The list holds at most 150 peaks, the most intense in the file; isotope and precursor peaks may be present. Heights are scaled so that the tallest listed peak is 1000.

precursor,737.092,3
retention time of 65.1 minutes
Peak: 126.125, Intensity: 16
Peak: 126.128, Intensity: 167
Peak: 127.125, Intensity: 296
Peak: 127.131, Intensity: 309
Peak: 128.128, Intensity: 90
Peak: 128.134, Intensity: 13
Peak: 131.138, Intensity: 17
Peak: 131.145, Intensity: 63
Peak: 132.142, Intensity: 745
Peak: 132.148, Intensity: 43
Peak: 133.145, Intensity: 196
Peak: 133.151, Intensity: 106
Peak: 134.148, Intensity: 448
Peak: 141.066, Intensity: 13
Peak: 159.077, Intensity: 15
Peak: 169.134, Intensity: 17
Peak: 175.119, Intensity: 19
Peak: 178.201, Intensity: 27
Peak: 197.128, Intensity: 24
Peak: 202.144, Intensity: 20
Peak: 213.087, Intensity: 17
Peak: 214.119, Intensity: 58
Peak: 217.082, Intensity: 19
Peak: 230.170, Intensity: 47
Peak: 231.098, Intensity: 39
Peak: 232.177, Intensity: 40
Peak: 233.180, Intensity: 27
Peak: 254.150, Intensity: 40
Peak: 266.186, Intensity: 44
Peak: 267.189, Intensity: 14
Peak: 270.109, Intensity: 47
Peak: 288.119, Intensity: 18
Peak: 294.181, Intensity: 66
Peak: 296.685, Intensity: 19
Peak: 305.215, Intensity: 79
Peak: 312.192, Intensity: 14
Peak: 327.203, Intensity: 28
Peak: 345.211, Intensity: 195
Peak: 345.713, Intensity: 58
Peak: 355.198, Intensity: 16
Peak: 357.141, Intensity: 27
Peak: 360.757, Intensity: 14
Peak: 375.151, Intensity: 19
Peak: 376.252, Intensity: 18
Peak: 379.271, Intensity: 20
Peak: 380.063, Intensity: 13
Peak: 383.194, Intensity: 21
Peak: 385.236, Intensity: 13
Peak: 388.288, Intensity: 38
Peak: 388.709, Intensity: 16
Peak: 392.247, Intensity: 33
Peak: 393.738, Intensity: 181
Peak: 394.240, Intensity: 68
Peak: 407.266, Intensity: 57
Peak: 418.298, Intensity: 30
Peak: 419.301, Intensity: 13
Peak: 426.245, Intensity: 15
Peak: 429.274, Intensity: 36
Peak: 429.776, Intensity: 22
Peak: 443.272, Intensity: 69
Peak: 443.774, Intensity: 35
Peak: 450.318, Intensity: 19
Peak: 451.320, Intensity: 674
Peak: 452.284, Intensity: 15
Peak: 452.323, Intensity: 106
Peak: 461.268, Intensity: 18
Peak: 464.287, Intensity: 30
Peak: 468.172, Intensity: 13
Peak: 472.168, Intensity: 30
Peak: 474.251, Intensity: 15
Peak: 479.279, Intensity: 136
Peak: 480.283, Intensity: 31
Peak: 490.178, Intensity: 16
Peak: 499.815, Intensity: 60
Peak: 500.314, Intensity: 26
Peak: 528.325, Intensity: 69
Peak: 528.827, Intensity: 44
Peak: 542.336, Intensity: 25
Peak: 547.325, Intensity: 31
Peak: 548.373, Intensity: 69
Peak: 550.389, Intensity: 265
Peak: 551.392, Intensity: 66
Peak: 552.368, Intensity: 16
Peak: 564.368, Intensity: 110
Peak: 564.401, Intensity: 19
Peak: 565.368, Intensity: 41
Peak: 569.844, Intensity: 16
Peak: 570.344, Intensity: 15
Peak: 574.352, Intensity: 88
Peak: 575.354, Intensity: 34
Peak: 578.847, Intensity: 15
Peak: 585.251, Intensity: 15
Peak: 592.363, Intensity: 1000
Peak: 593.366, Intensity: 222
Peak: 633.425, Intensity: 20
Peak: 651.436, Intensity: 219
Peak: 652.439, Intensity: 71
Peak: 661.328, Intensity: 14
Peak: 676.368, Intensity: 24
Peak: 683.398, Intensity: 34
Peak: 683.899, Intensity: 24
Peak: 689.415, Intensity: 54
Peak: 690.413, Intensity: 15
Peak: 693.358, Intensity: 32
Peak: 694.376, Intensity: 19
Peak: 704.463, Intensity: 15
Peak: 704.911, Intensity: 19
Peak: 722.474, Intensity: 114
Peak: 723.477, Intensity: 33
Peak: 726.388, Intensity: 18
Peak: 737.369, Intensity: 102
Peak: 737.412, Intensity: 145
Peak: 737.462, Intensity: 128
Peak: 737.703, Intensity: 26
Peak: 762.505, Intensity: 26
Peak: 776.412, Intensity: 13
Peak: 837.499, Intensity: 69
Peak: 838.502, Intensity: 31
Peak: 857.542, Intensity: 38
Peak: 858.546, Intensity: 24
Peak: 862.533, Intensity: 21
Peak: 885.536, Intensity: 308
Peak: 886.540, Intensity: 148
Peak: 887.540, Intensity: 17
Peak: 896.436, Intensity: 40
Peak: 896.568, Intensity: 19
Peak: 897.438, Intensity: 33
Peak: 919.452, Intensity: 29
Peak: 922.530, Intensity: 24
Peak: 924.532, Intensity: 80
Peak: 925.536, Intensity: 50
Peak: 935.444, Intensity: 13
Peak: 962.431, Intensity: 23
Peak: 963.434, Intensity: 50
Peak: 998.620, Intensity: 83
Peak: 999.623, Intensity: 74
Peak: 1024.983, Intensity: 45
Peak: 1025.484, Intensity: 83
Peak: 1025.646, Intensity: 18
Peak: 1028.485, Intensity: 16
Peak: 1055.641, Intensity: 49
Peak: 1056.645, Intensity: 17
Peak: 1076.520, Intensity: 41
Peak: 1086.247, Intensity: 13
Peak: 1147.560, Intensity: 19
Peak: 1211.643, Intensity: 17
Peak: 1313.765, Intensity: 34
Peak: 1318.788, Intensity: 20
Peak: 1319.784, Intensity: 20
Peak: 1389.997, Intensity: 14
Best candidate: (tmtpro)-SSLPPVLGTESDATVK(tmtpro)
Estimated probability: 99%
Mods: a TMTpro tag on the N-terminus and a TMTpro tag on K16 | Monoisotopic mass: 2208.2499 Da | Share of listed intensity explained: 71% | Cleavages seen: 13 of 15 | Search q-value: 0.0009 | Protein match: Myosin light chain kinase, smooth muscle (Mylk, Q6PDN3) | Observed mass: 2208.254 Da | Order not fixed by the main ion series: P5-V6, T9-E10
Fragment ions: 451.320 [y1]; 550.389 [y2]; 651.436 [y3]; 722.474 [y4]; 837.499 [y5]; 924.532 [y6]; 1211.643 [y9]; 392.247 [b1]; 479.279 [b2]; 592.363 [b3]; 689.415 [b4]; 885.536 [b6]; 998.620 [b7]; 1055.641 [b8]; 633.425 [y3-18]; 704.463 [y4-18]; 461.268 [b2-18]; 574.352 [b3-18]; 564.368 [a3]; 857.542 [a6]; 141.066 [int. GT-18]; 159.077 [int. GT]; 169.134 [int. PV-28]; 197.128 [int. PV]; 213.087 [int. TE-18]; 217.082 [int. ES]; 231.098 [int. TE]; 270.109 [int. GTE-18]; 288.119 [int. GTE]; 294.181 [int. PPV]; 375.151 [int. GTES]; 407.266 [int. LPPV]; 464.287 [int. PPVLG]; 305.215 [intact tag]; 126.125 [reporter ion]; 126.128 [reporter ion]; 127.125 [reporter ion]; 127.131 [reporter ion]; 128.128 [reporter ion]; 128.134 [reporter ion]; 131.138 [reporter ion]; 131.145 [reporter ion]; 132.142 [reporter ion]; 132.148 [reporter ion]; 133.145 [reporter ion]; 133.151 [reporter ion]; 134.148 [reporter ion]; 452.323 [y1 isotope]; 480.283 [b2 isotope]; 551.392 [y2 isotope]; 565.368 [a3 isotope]; 575.354 [b3-18 isotope]; 593.366 [b3 isotope]; 652.439 [y3 isotope]; 690.413 [b4 isotope]; 723.477 [y4 isotope]; 838.502 [y5 isotope]; 858.546 [a6 isotope]; 886.540 [b6 isotope]; 887.540 [b6 2nd isotope]; 925.536 [y6 isotope]; 999.623 [b7 isotope]; 1056.645 [b8 isotope]

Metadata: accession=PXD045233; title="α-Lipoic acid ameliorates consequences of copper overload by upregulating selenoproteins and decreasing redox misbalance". In terms of species, the sample is from Mus musculus. The sample: strain: 3T3-L1; material: preadipocytes; method: TMTpro labelling, no fractionation. Digestion was done with trypsin. The experiment used HCD for fragmentation.